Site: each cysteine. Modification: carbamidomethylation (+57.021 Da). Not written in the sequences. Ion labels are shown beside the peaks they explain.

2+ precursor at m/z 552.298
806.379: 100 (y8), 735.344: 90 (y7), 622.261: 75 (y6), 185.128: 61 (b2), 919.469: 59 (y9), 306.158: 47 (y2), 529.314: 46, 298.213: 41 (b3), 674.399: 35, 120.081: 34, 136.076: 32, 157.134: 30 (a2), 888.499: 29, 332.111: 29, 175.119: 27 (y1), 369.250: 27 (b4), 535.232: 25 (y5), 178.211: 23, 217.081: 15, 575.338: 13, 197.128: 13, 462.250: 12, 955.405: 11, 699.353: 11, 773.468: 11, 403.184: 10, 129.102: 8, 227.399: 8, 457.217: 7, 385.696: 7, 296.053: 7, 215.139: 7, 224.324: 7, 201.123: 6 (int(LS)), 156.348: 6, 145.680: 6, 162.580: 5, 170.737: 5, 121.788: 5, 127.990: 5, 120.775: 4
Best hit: ALLALSGGDMR, probability 99%
Modified residues: none
Elemental formula: C46H82N14O15S
Theoretical neutral mass: 1102.5805 Da
Share of listed intensity explained: 59%
Cleavages seen: 7 of 10
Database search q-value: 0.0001
Measured neutral mass: 1102.581 Da

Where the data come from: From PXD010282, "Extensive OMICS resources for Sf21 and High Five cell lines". Organisms in this study: Spodoptera frugiperda and Trichoplusia ni. The peptides result from digestion with trypsin. Charge deconvolution was applied to those fragments whose charge was readable.